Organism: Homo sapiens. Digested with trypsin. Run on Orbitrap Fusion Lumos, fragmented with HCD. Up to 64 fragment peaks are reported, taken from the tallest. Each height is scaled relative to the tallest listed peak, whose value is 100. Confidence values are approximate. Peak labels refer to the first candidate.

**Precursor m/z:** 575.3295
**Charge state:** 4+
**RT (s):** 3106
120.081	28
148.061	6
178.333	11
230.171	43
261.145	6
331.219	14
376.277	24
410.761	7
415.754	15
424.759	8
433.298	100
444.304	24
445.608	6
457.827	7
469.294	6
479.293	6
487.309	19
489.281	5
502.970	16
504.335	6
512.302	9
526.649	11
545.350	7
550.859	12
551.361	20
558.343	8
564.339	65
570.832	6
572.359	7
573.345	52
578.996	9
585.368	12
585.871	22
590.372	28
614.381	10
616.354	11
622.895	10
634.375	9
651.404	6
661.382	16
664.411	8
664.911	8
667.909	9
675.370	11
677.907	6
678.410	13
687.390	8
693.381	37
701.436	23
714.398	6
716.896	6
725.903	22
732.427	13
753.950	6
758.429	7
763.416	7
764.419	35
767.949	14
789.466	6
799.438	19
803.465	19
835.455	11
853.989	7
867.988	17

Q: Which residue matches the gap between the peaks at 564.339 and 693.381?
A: Gap: 129.042 | Match: glutamate (E) | Residue mass: 129.043

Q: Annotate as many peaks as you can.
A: 376.28: y1 +K[TMT6plex]; 433.30: y2 +G; 564.34: y3 +M; 693.38: y4 +E; 764.42: y5 +A; 835.46: y6 +A; 661.38: y8^2 +K[TMT6plex]E; 725.90: y9^2 +E; 799.44: y10^2 +F; 701.44: b4; 424.76: b5^2 +F; 489.28: b6^2 +E; 667.91: b7^2 +K[TMT6plex]; 445.61: b7^3; 732.43: b8^2 +E; 767.95: b9^2 +A; 512.30: b9^3; 803.47: b10^2 +A; 867.99: b11^2 +E; 579.00: b11^3; 675.37: y4-18; 716.90: y9-18^2; 415.75: b5-18^2; 570.83: p-18^4; 487.31: int(EK[TMT6plex]); 558.34: int(K[TMT6plex]EA); 616.35: int(EK[TMT6plex]E); 634.38: int(EK[TMT6plex]F); 687.39: int(EK[TMT6plex]EA); 763.42: int(EK[TMT6plex]FE); 120.08: F immonium; 230.17: cleaved tag

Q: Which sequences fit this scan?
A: TIEK[TMT6plex]FEK[TMT6plex]EAAEMGK[TMT6plex] [very high]